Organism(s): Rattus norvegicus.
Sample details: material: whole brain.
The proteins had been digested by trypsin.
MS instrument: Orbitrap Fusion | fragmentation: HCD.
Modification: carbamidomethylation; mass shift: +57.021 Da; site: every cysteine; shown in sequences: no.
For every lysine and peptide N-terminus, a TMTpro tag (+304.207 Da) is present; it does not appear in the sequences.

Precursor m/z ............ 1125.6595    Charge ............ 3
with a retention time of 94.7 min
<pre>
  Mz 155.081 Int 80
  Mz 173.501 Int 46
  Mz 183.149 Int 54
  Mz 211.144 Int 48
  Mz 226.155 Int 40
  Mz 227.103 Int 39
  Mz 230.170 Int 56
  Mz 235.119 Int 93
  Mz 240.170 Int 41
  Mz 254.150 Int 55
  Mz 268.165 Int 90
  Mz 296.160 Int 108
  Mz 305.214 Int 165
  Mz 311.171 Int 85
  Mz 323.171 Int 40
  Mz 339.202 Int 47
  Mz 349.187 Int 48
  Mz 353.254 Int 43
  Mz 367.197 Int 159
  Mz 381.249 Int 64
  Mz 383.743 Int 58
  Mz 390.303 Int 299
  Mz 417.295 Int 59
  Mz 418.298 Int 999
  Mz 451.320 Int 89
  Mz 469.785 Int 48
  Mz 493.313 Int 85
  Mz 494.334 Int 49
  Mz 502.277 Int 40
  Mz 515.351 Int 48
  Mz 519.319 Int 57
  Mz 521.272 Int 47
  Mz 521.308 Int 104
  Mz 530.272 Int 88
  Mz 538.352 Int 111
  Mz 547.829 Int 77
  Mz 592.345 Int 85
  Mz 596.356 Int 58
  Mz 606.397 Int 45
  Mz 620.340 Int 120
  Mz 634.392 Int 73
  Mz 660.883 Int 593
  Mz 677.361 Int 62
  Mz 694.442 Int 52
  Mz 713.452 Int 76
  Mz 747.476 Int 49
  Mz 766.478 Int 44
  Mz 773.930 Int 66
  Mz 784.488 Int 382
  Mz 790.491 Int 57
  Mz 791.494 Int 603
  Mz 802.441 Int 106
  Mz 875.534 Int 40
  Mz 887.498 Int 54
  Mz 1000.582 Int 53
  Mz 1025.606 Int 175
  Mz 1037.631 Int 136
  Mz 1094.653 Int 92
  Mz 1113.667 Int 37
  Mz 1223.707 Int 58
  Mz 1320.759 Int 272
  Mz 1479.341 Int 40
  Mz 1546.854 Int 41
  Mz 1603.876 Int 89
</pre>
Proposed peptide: LPPTAPGVGPLLLQLGPEPPTPHPGVSK (confidence 99%)
PTMs: only the fixed ones | Formula: C145[13C]14H258N34[15N]4O41 | Bond coverage: 15 of 27 | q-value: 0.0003 | Protein match: SH3 and multiple ankyrin repeat domains protein 1 (Shank1, Q9WV48) | Position in protein: 1454-1481 | Protein's organism: Rattus norvegicus
Peak labels:
451.320  y1
538.352  y2
694.442  y4
791.494  y5
1025.606  y7
1223.707  y9
1320.759  y10
660.883  y10^2
1546.854  y12
773.930  y12^2
1603.876  y13
802.441  y13^2
1479.341  y27^2
418.298  b1
515.351  b2
713.452  b4
784.488  b5
1037.631  b8
1094.653  b9
766.478  b5-H2O
390.303  a1
155.081  internal PG
183.149  internal PL-CO
211.144  internal PL
227.103  internal PE
235.119  internal PH
254.150  internal PGV
268.165  internal GPL
296.160  internal PPT
311.171  internal PGVG
367.197  internal PPTA
381.249  internal GPLL
521.272  internal PPTAPG
521.308  internal PGVGPL
530.272  internal PPTPH
305.214  cleaved tag